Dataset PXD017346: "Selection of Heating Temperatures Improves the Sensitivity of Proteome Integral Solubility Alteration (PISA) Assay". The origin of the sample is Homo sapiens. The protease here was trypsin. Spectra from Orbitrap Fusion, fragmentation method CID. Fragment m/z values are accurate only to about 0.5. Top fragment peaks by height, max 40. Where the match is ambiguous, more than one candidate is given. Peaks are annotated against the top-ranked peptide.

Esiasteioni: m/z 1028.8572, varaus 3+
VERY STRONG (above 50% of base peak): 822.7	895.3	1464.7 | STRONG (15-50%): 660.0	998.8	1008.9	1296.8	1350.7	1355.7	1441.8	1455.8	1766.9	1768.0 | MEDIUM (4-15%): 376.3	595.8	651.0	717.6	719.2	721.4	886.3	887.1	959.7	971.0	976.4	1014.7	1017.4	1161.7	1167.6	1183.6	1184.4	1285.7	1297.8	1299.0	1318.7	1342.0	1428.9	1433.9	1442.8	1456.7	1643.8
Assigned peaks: 822.7: y11(2+); 660.0: y8(2+); 1441.8: b10; 1768.0: b13 iso1; 1766.9: b13; 959.7: b14(2+); 1442.8: b10 iso1; 1167.6: y7; 1643.8: y11; 1183.6: y17(2+) or a8; 1433.9: y9; 719.2: b4; 376.3: y1; 1318.7: y8; 1161.7: b17-H2O(2+); 717.6: y9(2+); 721.4: b10(2+); 651.0: y8-H2O(2+)
Sequence: [+229.1629]-RGFEVVYMTEPIDEYC[+57.0215]VQQLK[+229.1629] and a sodium ion in place of a proton (+21.982 Da), position not fixed by the fragments (confidence 0.40)
Precursor neutral mass: 3083.550 Da